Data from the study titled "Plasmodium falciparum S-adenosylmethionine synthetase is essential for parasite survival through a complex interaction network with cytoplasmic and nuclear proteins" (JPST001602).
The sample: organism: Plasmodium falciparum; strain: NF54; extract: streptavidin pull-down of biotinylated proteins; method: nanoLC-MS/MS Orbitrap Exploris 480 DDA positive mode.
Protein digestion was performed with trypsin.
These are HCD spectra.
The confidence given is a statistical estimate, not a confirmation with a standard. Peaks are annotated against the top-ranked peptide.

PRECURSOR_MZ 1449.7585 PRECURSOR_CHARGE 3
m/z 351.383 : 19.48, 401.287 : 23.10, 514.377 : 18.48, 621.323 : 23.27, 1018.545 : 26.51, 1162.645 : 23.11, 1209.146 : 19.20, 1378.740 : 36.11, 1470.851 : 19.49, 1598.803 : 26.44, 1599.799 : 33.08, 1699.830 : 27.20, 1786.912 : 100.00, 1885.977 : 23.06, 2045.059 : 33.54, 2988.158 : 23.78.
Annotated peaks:
  401.287 y3
  514.377 y4
  1018.545 b10
  1162.645 y9
  1378.740 y11
  1598.803 y13
  1599.799 y29-H2O(2+)
  1699.830 y14
  1786.912 y15
  1885.977 y16
Top hit: VLVQASYSIGIANPISLNVNSYGTVSTGYTDYDLEQIILR [low]